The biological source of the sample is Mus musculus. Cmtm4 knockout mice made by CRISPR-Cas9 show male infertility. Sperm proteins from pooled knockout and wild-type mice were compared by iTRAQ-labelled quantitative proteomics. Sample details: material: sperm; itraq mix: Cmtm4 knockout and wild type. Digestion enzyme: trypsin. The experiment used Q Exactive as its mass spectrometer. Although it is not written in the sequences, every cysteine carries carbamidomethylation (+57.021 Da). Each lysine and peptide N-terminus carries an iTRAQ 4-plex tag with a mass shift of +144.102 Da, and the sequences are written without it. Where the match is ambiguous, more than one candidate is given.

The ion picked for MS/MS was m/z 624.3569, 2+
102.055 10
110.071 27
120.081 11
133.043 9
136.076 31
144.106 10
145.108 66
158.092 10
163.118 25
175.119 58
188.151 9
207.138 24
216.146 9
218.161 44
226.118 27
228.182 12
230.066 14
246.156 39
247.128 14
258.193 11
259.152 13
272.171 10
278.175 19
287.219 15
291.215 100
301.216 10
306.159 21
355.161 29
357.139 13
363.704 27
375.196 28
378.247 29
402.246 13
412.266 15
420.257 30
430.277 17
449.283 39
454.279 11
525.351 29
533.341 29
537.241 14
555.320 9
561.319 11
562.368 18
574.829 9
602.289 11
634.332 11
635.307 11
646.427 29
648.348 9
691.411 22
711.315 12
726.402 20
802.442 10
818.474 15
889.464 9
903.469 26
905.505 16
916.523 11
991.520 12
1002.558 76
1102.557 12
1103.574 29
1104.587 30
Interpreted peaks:
m/z 291.215: y1 +K
m/z 420.257: y2 +E
m/z 533.341: y3 +L
m/z 646.427: y4 +L
m/z 818.474: y6 +GD
m/z 905.505: y7 +S
m/z 1002.558: y8 +P
m/z 246.156: b1 +T
m/z 602.289: b5
m/z 218.161: a1
m/z 402.246: a3
m/z 357.139: int(PSGD)
m/z 102.055: immonium E
m/z 145.108: whole tag
Leading candidate: TPSGDLLEK
Estimated confidence: 0.99
PTMs: only the fixed ones
Chemical formula: C49[13C]6H94N12[15N]2O18
Theoretical neutral mass: 1246.7013 Da
Precursor mass error: -1.6 ppm
Measured neutral mass: 1246.699 Da